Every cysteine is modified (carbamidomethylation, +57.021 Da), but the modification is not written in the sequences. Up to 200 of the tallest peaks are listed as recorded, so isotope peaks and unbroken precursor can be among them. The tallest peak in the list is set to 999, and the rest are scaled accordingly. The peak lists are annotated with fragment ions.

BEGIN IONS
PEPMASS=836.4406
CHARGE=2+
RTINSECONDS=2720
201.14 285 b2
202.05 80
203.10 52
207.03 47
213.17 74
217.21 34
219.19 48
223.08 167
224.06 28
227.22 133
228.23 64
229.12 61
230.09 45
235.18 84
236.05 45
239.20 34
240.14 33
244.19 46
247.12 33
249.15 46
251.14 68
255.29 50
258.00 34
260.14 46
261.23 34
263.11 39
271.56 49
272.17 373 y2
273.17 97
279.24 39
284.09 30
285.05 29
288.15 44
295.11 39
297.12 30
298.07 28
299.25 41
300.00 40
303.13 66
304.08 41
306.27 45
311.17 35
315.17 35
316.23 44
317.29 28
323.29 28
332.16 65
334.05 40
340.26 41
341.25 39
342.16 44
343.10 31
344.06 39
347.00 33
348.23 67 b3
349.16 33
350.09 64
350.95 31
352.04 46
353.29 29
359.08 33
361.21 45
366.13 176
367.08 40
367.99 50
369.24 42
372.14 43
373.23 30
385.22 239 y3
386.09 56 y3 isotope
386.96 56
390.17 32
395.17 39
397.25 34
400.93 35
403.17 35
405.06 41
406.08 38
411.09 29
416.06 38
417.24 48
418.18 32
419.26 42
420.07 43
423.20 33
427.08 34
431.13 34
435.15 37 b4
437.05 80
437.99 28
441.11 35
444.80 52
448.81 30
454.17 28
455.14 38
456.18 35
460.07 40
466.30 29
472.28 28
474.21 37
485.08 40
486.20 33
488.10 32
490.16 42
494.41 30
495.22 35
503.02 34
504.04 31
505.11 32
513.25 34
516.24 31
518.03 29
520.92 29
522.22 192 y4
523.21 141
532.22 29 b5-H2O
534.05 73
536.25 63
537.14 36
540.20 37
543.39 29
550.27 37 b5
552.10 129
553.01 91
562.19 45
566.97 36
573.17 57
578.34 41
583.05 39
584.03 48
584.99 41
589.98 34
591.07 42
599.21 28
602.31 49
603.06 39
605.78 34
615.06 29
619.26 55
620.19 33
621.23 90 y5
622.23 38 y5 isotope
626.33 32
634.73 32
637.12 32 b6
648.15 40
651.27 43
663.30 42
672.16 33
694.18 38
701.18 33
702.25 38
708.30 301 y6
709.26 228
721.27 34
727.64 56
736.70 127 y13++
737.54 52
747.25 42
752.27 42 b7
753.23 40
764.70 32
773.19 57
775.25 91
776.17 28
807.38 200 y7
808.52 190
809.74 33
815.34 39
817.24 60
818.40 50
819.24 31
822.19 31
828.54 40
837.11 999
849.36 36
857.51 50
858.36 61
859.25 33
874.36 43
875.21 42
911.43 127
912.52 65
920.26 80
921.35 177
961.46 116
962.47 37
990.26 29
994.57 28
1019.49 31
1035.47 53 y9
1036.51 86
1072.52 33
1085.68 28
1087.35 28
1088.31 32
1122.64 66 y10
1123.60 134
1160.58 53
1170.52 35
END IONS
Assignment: TVFSDSDIVSVHLPR
Confidence in the match: very strong
Modifications: none
Chemical formula: C74H118N20O24
Theoretical neutral mass: 1670.8628 Da
Error: +2.3 ppm
Matched intensity: 19%
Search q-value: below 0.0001
Protein: Putative 2-hydroxyacid dehydrogenase YoaD (yoaD, O34815)
Neutral mass: 1670.867 Da
Order taken from the database: T1-V2, P14-R15

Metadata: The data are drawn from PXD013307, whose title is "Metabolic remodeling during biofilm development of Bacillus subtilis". Sample species: Bacillus subtilis subsp. subtilis NCIB 3610 = ATCC 6051 = DSM 10. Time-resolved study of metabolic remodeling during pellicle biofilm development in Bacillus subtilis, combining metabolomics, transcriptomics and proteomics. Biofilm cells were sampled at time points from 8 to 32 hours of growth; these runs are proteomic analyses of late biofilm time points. Sample details: strain: NCIB 3610; material: pellicle biofilm cells; time: 32 h. Digestion was done with trypsin. Fragmentation type: HCD. The fragment scans are low resolution (about ±0.5 m/z).